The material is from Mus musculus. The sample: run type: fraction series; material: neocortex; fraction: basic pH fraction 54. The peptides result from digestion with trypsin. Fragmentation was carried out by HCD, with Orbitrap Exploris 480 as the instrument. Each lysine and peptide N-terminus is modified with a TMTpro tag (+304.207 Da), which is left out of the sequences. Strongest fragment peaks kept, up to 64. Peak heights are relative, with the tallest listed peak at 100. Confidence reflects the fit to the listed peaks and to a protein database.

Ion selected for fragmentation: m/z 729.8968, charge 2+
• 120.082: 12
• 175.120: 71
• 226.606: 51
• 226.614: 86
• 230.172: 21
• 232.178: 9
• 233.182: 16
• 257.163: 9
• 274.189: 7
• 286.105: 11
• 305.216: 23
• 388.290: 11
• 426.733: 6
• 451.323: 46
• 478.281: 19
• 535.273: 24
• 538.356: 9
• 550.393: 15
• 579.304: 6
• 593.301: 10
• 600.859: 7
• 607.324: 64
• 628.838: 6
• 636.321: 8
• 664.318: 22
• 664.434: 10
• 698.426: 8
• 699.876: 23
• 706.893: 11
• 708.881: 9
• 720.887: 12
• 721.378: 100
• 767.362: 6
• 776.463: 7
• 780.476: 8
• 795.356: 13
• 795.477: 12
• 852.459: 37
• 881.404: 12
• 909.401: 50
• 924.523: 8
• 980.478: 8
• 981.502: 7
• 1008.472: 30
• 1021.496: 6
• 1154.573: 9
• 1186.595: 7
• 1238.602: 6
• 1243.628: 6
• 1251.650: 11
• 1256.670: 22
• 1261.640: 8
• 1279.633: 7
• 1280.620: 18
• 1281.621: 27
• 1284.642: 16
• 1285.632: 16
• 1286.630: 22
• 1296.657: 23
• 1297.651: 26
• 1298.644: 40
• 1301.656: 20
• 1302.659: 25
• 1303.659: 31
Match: FREDEGFVR - good, 90%
Monoisotopic mass: 1457.7588 Da | Mass error: +13.9 ppm | Matched intensity: 30% | Stretches of unproven order: F1-D4, G6-F7
Ion assignments: 175.12 -> y1, 274.19 -> y2, 478.28 -> y4, 607.32 -> y5, 852.46 -> b4, 426.73 -> b4(2+), 981.50 -> b5, 593.30 -> b7(2+), 257.16 -> y2-17, 1021.50 -> b6-17, 720.89 -> p-18(2+), 721.38 -> p-17(2+), 120.08 -> immonium F, 305.22 -> whole tag